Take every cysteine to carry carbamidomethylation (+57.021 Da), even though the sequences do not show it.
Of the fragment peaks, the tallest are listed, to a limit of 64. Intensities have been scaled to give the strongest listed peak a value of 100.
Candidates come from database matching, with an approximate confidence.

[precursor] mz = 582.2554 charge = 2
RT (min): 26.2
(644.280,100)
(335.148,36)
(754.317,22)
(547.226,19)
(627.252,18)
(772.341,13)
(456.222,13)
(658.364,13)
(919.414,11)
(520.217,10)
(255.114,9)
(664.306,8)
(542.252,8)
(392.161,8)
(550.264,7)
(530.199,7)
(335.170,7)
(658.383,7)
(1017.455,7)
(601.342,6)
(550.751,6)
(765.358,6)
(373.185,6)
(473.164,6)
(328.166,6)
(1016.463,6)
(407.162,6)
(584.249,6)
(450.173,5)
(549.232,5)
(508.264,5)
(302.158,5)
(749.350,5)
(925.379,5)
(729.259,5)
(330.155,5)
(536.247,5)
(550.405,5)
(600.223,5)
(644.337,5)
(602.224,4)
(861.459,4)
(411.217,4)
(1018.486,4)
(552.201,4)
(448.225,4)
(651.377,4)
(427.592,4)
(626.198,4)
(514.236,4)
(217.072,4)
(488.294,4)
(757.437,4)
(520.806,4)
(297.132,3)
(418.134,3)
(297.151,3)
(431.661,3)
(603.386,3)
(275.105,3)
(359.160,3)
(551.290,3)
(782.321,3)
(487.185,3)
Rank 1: M(+15.99)PFQPPDCR
Posterior probability: 0.99
Mods: oxidation on M1
Elemental formula: C49H74N14O15S2
Calculated mass: 1162.4900 Da
Explained intensity: 56%
Bonds covered: 7 of 8
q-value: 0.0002
From protein: trypsin (habp2, A0A8D0D7H9)
Location: 170-178
Neutral mass: 1162.496 Da
Fragment annotation:
(644.280,100) y5
(335.148,36) y2
(754.317,22) y6-H2O
(547.226,19) y4
(627.252,18) y5-NH3
(772.341,13) y6
(456.222,13) b4-CH4SO
(658.364,13) unassigned
(919.414,11) y7
(520.217,10) b4
(255.114,9) unassigned
(664.306,8) unassigned
(542.252,8) unassigned
(392.161,8) b3
(550.264,7) unassigned
(530.199,7) y4-NH3
(335.170,7) unassigned
(658.383,7) unassigned
(1017.455,7) unassigned
(601.342,6) unassigned
(550.751,6) unassigned
(765.358,6) b7-CH4SO
(373.185,6) PFQ internal
(473.164,6) unassigned
(328.166,6) b3-CH4SO
(1016.463,6) y8
(407.162,6) unassigned
(584.249,6) unassigned
(450.173,5) y3
(549.232,5) unassigned
(508.264,5) unassigned
(302.158,5) unassigned
(749.350,5) unassigned
(925.379,5) b8-CH4SO
(729.259,5) unassigned
(330.155,5) unassigned
(536.247,5) unassigned
(550.405,5) unassigned
(600.223,5) unassigned
(644.337,5) unassigned
(602.224,4) unassigned
(861.459,4) unassigned
(411.217,4) unassigned
(1018.486,4) unassigned
(552.201,4) unassigned
(448.225,4) unassigned
(651.377,4) unassigned
(427.592,4) unassigned
(626.198,4) unassigned
(514.236,4) unassigned
(217.072,4) unassigned
(488.294,4) unassigned
(757.437,4) unassigned
(520.806,4) unassigned
(297.132,3) unassigned
(418.134,3) unassigned
(297.151,3) unassigned
(431.661,3) unassigned
(603.386,3) unassigned
(275.105,3) unassigned
(359.160,3) unassigned
(551.290,3) unassigned
(782.321,3) unassigned
(487.185,3) unassigned

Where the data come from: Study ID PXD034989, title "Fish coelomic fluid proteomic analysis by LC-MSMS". Proteins were proteolysed with trypsin. For these measurements the instrument was timsTOF Pro.